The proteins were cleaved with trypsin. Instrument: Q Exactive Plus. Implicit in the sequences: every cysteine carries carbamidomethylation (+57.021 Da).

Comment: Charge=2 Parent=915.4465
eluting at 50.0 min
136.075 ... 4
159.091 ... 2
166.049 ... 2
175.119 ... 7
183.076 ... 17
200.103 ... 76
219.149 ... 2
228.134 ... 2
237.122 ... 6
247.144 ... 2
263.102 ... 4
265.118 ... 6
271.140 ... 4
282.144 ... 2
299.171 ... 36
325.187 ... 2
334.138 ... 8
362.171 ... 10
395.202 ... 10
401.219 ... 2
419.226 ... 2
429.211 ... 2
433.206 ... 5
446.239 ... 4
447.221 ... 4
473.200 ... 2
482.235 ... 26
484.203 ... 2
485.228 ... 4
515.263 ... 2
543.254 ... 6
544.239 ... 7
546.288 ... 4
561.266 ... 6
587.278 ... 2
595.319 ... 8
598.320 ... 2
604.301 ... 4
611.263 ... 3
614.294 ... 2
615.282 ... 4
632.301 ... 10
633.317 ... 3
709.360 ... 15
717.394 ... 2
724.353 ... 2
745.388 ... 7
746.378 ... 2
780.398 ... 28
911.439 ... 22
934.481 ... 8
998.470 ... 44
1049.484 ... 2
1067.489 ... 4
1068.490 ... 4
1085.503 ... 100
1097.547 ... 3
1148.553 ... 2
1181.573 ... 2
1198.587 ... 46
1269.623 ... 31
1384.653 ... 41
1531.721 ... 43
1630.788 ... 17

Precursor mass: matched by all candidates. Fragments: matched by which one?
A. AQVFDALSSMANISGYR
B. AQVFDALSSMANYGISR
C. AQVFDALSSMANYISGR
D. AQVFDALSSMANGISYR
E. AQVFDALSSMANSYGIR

A, that is, AQVFDALSSMANISGYR.

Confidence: 99%
Fragment ions: 136.075 is imm Y, 175.119 is y1+, 183.076 is b2-NH3+, 200.103 is b2+, 219.149 is int(VF-CO), 228.134 is int(QV), 247.144 is int(VF), 263.102 is int(FD), 282.144 is b3-NH3+, 299.171 is b3+, 334.138 is int(FDA), 362.171 is int(VFD), 395.202 is y3+, 429.211 is b4-NH3+, 433.206 is int(VFDA), 446.239 is b4+, 447.221 is y8-H2O++, 482.235 is y4+, 543.254 is y10++, 544.239 is b5-NH3+, 561.266 is b5+, 595.319 is y5+, 614.294 is b6-H2O+, 615.282 is b6-NH3+, 632.301 is b6+, 709.360 is y6+, 717.394 is a7+, 745.388 is b7+, 780.398 is y7+, 911.439 is y8+, 998.470 is y9+, 1067.489 is y10-H2O+, 1068.490 is y10-H2O+ 13C, 1085.503 is y10+, 1198.587 is y11+, 1269.623 is y12+, 1384.653 is y13+, 1531.721 is y14+, 1630.788 is y15+